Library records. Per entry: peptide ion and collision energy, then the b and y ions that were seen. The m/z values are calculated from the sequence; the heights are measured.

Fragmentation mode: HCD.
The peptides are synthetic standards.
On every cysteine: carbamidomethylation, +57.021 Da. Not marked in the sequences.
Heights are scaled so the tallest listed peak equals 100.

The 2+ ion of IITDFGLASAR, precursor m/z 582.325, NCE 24
175.119 12 y1
227.175 92 b2
328.223 9 b3
333.188 8 y3
404.225 16 y4
443.250 11 b4
469.241 15 y9++
517.309 6 y5
525.783 11 y10++
574.331 37 y6
590.318 11 b5
647.340 6 b6
721.399 25 y7
836.426 22 y8
937.474 100 y9
1050.558 9 y10

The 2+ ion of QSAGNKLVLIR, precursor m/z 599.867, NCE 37
175.119 100 y1
216.098 19 b2
288.203 23 y2
344.156 14 b4
401.287 42 y3
492.322 15 y9++
500.355 71 y4
535.838 13 y10++
613.440 90 y5
741.535 34 y6
855.577 12 y7
912.599 46 y8
983.636 39 y9
1070.668 14 y10

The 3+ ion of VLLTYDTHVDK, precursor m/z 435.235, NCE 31
147.113 56 y1
213.160 63 b2
262.140 24 y2
300.161 12 y5++
361.208 10 y3
439.206 25 y7++
489.730 16 y8++
498.267 24 y4
599.315 56 y5
714.342 76 y6
877.405 100 y7
978.453 76 y8

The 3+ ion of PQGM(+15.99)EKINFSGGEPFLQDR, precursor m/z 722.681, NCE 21
175.119 7 y1
226.119 26 b2
283.140 2 b3
290.146 4 y2
388.208 50 y6++
400.702 4 b7++
418.204 6 y3
430.175 3 b4
457.724 7 b8++
509.751 2 y9++
531.258 17 b9++
559.218 4 b5
574.774 19 b10++
603.285 5 b11++
631.795 6 b12++
678.357 6 y5
683.823 5 y12++
687.313 17 b6
696.317 100 b13++
744.843 5 b14++
775.410 93 y6
800.397 4 b7
804.412 4 y14++
904.452 6 y7
961.474 12 y8
970.962 28 y17++
996.462 3 b18++
1018.495 21 y9
1034.991 5 y18++
1105.527 14 y10
1252.596 4 y11
1391.626 10 b13

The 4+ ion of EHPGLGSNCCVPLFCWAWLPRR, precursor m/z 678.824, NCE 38
175.119 22 y1
267.109 13 b2
396.685 3 b8++
421.183 2 b4
428.273 5 y3
476.701 4 b9++
501.268 7 y11+++
534.267 5 b5
572.795 6 y8++
591.289 5 b6
646.329 19 y9++
678.321 4 b7
702.872 13 y10++
727.436 3 y5
751.398 100 y11++
792.363 8 b8
800.932 7 y12++
880.947 9 y13++
952.394 3 b9

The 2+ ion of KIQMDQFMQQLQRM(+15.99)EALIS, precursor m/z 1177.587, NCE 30
370.245 12 b3
501.285 8 b4
616.312 42 b5
744.371 11 b6
835.434 8 y7
838.424 8 b13++
911.942 9 b14++
963.493 12 y8
976.463 32 b15++
1011.982 56 b16++
1022.480 26 b8
1068.524 100 b17++
1076.577 12 y9
1125.066 100 b18++
1150.538 7 b9
1204.635 9 y10
1278.597 7 b10
1332.694 7 y11
1391.681 7 b11

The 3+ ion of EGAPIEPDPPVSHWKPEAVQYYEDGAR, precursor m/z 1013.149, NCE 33
175.119 13 y1
187.071 13 b2
258.108 14 b3
303.178 53 y3
355.161 8 b4
418.204 9 y4
468.245 9 b5
547.247 2 y5
597.288 9 b6
699.320 3 y12++
710.310 6 y6
763.368 4 y13++
873.374 10 y7
924.937 3 y15++
968.453 4 y16++
969.473 6 b18++
1001.432 9 y8
1066.513 8 y18++
1100.501 5 y9
1115.040 100 y19++
1171.538 7 y10
1172.553 6 y20++
1221.080 7 y21++
1285.601 3 y22++
1300.580 4 y11
1397.633 59 y12
1525.728 14 y13
1711.807 7 y14

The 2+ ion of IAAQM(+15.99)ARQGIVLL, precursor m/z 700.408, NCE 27
132.102 3 y1
185.128 14 b2
245.186 44 y2
256.166 5 b3
344.254 7 y3
379.703 1 b7++
384.224 4 b4
443.732 2 b8++
472.243 61 b9++
528.785 100 b10++
531.260 3 b5
572.829 2 y10++
578.319 83 b11++
602.297 2 b6
608.348 2 y11++
634.861 10 b12++
642.419 1 y6
643.866 1 y12++
758.398 5 b7
798.520 5 y7
869.557 6 y8
886.456 4 b8
943.478 19 b9
1016.592 8 y9
1056.562 39 b10
1144.651 4 y10
1155.630 42 b11
1215.688 5 y11
1268.714 3 b12
1286.725 2 y12